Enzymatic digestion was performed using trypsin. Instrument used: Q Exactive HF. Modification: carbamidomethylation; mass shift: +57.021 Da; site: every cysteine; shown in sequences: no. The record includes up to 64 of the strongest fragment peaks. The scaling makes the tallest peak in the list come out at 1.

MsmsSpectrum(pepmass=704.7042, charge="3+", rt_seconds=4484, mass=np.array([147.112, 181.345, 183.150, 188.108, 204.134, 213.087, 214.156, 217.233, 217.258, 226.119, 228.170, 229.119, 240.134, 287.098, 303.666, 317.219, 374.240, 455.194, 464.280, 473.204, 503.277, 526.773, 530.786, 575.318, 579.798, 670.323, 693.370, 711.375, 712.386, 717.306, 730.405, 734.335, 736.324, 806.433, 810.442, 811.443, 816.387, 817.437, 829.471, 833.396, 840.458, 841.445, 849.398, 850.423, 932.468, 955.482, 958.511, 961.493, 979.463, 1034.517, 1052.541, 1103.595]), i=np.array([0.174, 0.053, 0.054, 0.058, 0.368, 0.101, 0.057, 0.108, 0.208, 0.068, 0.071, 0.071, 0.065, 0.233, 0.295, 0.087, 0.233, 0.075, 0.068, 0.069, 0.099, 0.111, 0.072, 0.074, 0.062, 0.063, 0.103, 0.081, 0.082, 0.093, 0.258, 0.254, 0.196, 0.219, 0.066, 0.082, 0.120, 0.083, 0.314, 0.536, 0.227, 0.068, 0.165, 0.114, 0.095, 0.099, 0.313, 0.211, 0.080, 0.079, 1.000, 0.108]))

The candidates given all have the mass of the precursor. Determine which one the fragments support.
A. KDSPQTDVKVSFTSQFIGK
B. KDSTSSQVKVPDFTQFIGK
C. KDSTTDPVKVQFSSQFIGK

Select B (KDSTSSQVKVPDFTQFIGK).

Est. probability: 99%
Ion assignments: y1 147.112, y2 204.134, int PD 213.087, b2-18 226.119, int VK 228.170, y3 317.219, y4 464.280, y9^2 526.773, b10^2 530.786, y5-17 575.318, b7-17 717.306, b7 734.335, int PDFTQF 736.324, b8 833.396, y7 840.458, y8 955.482, b9 961.493, y9-18 1034.517, y9 1052.541